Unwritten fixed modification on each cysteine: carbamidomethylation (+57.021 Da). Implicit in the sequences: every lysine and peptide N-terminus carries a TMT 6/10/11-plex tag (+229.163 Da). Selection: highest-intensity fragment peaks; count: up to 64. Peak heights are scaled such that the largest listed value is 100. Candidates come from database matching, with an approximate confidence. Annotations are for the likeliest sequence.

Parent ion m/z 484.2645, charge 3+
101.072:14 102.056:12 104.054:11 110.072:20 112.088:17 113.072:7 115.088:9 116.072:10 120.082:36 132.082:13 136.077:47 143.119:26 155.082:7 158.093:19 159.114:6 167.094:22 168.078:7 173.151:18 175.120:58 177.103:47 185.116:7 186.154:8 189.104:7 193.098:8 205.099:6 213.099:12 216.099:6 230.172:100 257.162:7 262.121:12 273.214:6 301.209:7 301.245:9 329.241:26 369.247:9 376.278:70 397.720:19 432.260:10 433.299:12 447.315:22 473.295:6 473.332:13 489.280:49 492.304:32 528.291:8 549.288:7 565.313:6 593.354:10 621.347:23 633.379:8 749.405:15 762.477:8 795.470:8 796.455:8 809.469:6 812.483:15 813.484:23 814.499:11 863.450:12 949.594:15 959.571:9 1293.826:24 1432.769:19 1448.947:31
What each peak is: {"101.072": "Imm-Q", "102.056": "Imm-E", "112.088": "Imm-R-NH3", "136.077": "Imm-Y", "158.093": "y1-NH3", "175.120": "y1", "216.099": "int(GGT)", "230.172": "tag ion", "257.162": "y2-NH3", "301.245": "a1", "329.241": "b1", "432.260": "y4", "489.280": "y5", "492.304": "b2", "593.354": "a3", "621.347": "b3", "749.405": "b4", "863.450": "b5"}
Sequence: VYEQNVGGTVR
ID confidence: confident, 99%
Molecular formula: C60[13C]4H104N17[15N]O20; Theoretical neutral mass: 1449.7779 Da; Precursor error: -4.3 ppm; Backbone bonds with an ion: 8 of 10; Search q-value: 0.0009; Neutral mass: 1449.772 Da; Residues the ladder does not order: G8-V10

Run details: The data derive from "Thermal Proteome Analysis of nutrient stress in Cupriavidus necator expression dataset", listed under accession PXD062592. Organism: Cupriavidus necator H16. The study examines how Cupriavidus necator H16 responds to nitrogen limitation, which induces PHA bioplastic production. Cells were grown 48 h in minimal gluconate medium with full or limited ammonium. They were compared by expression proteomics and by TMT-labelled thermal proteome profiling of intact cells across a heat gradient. Recorded for this sample: strain: H16; material: cells. For digestion, trypsin was used. The instrument in this experiment was Q Exactive. Processing: isotope clusters collapsed and converted to charge 1; other peaks left as measured.